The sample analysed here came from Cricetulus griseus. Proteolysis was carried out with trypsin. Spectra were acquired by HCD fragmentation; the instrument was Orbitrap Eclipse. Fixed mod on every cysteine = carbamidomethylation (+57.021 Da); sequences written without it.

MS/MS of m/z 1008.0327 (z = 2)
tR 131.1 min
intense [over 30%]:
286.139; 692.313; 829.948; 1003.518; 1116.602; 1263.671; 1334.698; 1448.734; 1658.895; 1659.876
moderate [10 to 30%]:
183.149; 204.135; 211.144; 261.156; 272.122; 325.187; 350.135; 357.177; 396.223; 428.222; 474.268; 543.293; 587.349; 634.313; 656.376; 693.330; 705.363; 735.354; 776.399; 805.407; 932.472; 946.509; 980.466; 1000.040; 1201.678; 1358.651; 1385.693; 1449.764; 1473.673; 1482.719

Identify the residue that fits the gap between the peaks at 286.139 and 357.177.
The observed gap, 71.038, agrees with the residue mass of alanine (A), 71.037.

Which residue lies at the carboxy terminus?
K, lysine.

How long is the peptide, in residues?
Its length is 20 residues.

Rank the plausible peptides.
GDLAPINAFIGGLAAQEVMK (99%)

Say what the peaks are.
634.31: y5 | 705.36: y6 | 776.40: y7 | 946.51: y9 | 1003.52: y10 | 1116.60: y11 | 1263.67: y12 | 1334.70: y13 | 1448.73: y14 | 1658.90: y16 | 829.95: y16^2 | 286.14: b3 | 357.18: b4 | 735.35: b8-NH3 | 183.15: PI-CO internal | 211.14: PI internal | 325.19: PIN internal | 396.22: APIN internal | 543.29: PINAF internal | 656.38: PINAFI internal